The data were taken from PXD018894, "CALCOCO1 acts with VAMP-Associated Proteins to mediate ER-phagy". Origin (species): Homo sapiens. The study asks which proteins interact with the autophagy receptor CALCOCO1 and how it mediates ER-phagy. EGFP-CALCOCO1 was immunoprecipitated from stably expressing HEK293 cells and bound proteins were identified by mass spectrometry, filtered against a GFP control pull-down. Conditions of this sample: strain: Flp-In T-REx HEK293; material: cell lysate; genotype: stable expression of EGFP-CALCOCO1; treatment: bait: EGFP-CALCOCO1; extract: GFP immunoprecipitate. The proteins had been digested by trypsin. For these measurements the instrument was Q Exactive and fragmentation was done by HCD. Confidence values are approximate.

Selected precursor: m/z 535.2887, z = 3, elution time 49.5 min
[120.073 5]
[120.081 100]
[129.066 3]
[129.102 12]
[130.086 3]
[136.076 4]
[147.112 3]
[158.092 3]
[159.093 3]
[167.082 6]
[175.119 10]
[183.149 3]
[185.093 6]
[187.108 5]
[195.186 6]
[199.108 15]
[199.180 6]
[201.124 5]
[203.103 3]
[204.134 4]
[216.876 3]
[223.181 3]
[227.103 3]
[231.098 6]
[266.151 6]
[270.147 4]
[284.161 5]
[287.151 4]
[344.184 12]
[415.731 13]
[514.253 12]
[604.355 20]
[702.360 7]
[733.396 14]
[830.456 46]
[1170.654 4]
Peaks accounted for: 147.11 [y1 +K], 204.13 [y2 +G], 604.36 [y5 +FRP], 733.40 [y6 +E], 830.46 [y7 +P], 415.73 [y7++], 185.09 [b2 +PS], 284.16 [b3 +V], 514.25 [b5 +TE], 129.10 [y1-H2O], 130.09 [y1-NH3], 187.11 [y2-NH3], 167.08 [b2-H2O], 266.15 [b3-H2O], 199.11 [int PE-CO], 201.12 [int VT], 203.10 [int TE-CO], 227.10 [int PE], 231.10 [int TE], 344.18 [int TEL], 120.08 [immonium F]
Best hit: PSVTELFPEFRPGK
Probability correct: 0.99
PTMs: none
Formula: C75H114N18O21
Calculated monoisotopic mass: 1602.8406 Da
Backbone bonds with an ion: 8 of 13
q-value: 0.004